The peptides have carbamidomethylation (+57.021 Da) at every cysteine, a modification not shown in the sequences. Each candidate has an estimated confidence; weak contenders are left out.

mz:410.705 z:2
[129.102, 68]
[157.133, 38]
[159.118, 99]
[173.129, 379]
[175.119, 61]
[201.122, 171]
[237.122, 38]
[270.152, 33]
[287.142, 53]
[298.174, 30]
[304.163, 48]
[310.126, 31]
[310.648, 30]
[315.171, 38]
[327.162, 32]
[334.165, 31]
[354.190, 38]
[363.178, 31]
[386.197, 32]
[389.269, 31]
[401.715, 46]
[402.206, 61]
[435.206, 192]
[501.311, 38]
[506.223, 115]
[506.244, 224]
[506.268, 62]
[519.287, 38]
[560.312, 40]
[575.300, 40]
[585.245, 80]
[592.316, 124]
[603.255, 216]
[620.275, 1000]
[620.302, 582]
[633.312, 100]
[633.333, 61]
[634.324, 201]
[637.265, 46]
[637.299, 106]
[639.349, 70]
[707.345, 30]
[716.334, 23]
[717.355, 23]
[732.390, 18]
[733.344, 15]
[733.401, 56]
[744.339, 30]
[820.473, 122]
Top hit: SLNAMER
Reliability: very high, 98%
PTMs: none
Calculated monoisotopic mass: 819.3909 Da
Neutral mass: 819.395 Da
Order not fixed by the main ion series: S1-L2
Assignments:
ion	m/z
y1	175.12
y2	304.16
y3	435.21
y4	506.24
y5	620.28
y5++	310.65
b2	201.12
b3	315.17
b4	386.20
y5-NH3	603.26
y6-NH3	716.33
a2	173.13

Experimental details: The sample is from Strongyloides stercoralis. Sample details: material: infective third-stage larvae (iL3); time: 3 days agar plate culture; extract: RapiGest SF in TEAB lysate, tryptic digest. The proteins underwent trypsin digestion. Instrument of acquisition: TripleTOF 5600.